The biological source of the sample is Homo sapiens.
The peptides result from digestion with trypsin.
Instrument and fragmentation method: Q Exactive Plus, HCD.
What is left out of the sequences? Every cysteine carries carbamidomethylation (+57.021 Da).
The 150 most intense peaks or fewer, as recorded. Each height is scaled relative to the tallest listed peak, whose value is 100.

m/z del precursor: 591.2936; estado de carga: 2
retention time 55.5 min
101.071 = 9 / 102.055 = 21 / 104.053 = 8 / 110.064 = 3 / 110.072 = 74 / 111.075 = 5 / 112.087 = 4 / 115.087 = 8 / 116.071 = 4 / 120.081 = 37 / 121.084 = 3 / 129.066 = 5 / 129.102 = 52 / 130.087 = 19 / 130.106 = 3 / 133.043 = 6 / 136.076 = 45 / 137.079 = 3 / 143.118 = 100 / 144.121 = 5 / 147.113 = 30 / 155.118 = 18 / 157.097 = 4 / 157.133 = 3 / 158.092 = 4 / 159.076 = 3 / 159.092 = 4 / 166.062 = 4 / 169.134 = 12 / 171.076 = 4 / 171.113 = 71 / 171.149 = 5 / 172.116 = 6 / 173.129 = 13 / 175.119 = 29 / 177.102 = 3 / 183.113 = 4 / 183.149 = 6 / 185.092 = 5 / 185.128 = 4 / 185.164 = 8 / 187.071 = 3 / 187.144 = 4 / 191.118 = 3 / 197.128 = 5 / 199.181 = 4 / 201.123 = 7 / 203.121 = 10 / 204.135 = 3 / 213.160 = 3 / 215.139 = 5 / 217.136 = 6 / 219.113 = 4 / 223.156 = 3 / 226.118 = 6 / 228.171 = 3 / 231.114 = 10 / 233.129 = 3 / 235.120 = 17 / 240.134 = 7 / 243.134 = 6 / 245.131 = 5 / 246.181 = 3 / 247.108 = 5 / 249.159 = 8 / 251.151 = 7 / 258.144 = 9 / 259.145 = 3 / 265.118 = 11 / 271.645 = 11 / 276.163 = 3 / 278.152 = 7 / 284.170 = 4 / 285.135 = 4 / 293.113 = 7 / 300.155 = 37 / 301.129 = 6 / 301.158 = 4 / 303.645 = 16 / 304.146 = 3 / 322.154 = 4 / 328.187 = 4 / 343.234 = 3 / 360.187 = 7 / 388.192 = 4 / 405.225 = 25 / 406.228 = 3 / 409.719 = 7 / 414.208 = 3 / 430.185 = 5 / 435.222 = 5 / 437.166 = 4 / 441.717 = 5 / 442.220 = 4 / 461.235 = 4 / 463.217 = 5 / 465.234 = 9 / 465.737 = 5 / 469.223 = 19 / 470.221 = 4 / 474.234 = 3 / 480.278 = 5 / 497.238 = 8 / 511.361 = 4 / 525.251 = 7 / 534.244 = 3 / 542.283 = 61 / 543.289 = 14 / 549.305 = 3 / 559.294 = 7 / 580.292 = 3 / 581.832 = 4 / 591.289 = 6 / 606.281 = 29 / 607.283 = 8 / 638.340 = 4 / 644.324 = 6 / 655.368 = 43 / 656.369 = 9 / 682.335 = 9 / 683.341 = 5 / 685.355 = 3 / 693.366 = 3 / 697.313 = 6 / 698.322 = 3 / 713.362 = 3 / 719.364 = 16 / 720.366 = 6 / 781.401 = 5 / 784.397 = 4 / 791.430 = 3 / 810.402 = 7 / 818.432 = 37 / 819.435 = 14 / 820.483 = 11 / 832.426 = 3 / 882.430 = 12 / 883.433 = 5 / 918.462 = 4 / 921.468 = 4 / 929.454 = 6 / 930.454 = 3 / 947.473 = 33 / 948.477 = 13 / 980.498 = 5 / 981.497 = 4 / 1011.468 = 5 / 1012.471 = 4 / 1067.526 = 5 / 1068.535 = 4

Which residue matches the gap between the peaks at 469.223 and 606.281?
gap=137.058; residue=histidine (H); residue mass=137.059

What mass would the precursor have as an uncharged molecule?
1180.573 Da; that is (m/z − 1.00728) times 2.

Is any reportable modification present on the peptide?
Yes, this peptide carries oxidation on M8.

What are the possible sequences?
GLEYLHFM(ox)R, 99%

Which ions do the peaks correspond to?
a2 (143.118), H immonium (110.072), b2 (171.113), y4-CH4SO (542.283), Y immonium (136.076), y5-CH4SO (655.368), F immonium (120.081), y6-CH4SO (818.432), b3 (300.155), y7-CH4SO (947.473), y4 (606.281), y1 (175.119), y3-CH4SO (405.225), E immonium (102.055), y3 (469.223), y5 (719.364), y4(2+) (303.645), y6-CH4SO isotope (819.435), y4-CH4SO isotope (543.289), y7-CH4SO isotope (948.477), y6 (882.430), internal-EY-CO (265.118), y4-CH4SO(2+) (271.645), y5-CH4SO isotope (656.369), y4 isotope (607.283), y7-H2O(2+) (497.238), M immonium (104.053), prec-CH4SO(2+) (559.294), internal-LH (251.151), y5(2+) (360.187), internal-EY (293.113), y6-CH4SO(2+) (409.719), b2 isotope (172.116), prec(2+) (591.289), internal-LE (243.134), y5 isotope (720.366), a2 isotope (144.121), y7 (1011.468), internal-LE-CO (215.139), b4 (463.217), y6 isotope (883.433), H immonium isotope (111.075), a4 (435.222), y6(2+) (441.717), y5-CH4SO(2+) (328.187), internal-HF (285.135), y2 (322.154), y1-NH3 (158.092), R-NH3 immonium (112.087), b3 isotope (301.158), y6(2+) isotope (442.220), y7 isotope (1012.471), F immonium isotope (121.084), internal-LH-CO (223.156), y2-H2O (304.146), Y immonium isotope (137.079), b6 (713.362), y3-CH4SO isotope (406.228)